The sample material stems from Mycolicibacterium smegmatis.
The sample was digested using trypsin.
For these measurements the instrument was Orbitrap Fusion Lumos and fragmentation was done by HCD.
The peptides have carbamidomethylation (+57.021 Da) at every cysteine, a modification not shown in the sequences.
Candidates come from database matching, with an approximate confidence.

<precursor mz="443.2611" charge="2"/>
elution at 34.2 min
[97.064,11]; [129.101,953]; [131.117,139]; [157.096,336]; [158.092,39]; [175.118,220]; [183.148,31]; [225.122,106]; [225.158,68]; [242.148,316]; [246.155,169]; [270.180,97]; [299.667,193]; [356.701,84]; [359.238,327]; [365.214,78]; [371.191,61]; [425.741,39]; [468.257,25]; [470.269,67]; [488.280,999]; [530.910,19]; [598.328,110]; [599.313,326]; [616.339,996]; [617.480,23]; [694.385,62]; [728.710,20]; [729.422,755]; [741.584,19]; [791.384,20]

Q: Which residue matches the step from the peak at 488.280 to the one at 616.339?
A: The peaks are 128.059 apart, matching glutamine (Q) with residue mass 128.059.

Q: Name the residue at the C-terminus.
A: R, that is, arginine.

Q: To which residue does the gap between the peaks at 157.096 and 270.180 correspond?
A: The peaks are 113.084 apart, matching leucine or isoleucine (L/I) with residue mass 113.084.

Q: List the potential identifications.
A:
1. GVLQELAR (0.99)

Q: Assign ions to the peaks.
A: 175.118 y1, 246.155 y2, 359.238 y3, 488.280 y4, 616.339 y5, 729.422 y6, 365.214 y6++, 157.096 b2, 270.180 b3, 158.092 y1-NH3, 470.269 y4-H2O, 598.328 y5-H2O, 599.313 y5-NH3, 299.667 y5-H2O++, 356.701 y6-NH3++, 129.101 a2, 242.148 internal LQ, 371.191 internal LQE